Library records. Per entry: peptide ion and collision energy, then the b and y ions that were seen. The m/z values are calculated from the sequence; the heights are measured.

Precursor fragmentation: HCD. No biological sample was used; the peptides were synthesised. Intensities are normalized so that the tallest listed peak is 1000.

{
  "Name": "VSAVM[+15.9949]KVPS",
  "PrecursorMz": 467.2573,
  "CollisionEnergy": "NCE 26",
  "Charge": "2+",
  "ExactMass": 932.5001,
  "MZ": [187.11,203.10,258.14,338.69,374.21,417.72,430.27,504.25,577.30,632.34,676.37,731.41,747.41,834.44],
  "rel_int": [220,1000,40,80,150,60,50,60,140,290,100,560,170,140],
  "assignment": ["b2+","y2+","b3+","y6++","y7++","y8++","y4+","b5+","y5+","b6+","y6+","b7+","y7+","y8+"]
}

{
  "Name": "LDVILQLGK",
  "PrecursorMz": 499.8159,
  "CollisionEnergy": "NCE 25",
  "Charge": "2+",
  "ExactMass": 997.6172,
  "MZ": [147.11,204.13,229.12,317.22,328.19,385.76,441.27,445.28,554.35,558.36,671.45,682.41,770.51,795.50,885.54],
  "rel_int": [30,100,650,140,520,170,150,190,40,910,920,40,1000,20,500],
  "assignment": ["y1+","y2+","b2+","y3+","b3+","y7++","b4+","y4+","b5+","y5+","y6+","b6+","y7+","b7+","y8+"]
}

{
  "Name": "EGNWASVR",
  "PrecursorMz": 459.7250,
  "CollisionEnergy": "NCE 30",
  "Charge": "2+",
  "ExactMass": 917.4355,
  "MZ": [175.12,187.07,274.19,301.11,309.67,361.22,432.26,487.19,618.34,732.38,789.40],
  "rel_int": [280,70,140,100,20,770,1000,10,340,130,80],
  "assignment": ["y1+","b2+","y2+","b3+","y5++","y3+","y4+","b4+","y5+","y6+","y7+"]
}

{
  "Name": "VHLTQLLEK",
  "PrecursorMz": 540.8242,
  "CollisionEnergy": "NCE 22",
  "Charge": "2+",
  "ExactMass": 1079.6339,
  "MZ": [147.11,237.13,276.16,350.22,491.29,731.43,844.51],
  "rel_int": [62,1000,62,312,938,312,1000],
  "assignment": ["y1+","b2+","y2+","b3+","y8++","y6+","y7+"]
}